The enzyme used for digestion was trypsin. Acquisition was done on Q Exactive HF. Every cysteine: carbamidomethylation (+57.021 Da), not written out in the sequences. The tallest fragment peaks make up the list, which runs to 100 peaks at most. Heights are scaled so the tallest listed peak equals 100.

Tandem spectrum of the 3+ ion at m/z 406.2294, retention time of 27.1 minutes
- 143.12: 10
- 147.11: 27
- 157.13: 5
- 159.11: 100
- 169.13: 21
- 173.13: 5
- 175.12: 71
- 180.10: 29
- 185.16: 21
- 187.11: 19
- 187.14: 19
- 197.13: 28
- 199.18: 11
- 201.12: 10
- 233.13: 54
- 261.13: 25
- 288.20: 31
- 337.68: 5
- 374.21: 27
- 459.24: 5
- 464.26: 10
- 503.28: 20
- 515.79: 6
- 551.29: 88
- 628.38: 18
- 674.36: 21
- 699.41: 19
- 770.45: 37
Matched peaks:
147.11  y_1
628.38  y_5
699.41  y_6
770.45  y_7
459.24  y_8(2+)
515.79  y_9(2+)
187.11  b_2
159.11  a_2
Suggested sequence: SVLM(ox)AAN(deam)RLPK
Assignment confidence: 95%
Could also be: none
PTMs: oxidation on M4 and deamidation on N7 | Explained intensity: 31% | Bonds covered: 6 of 10 | Precursor neutral mass: 1215.666 Da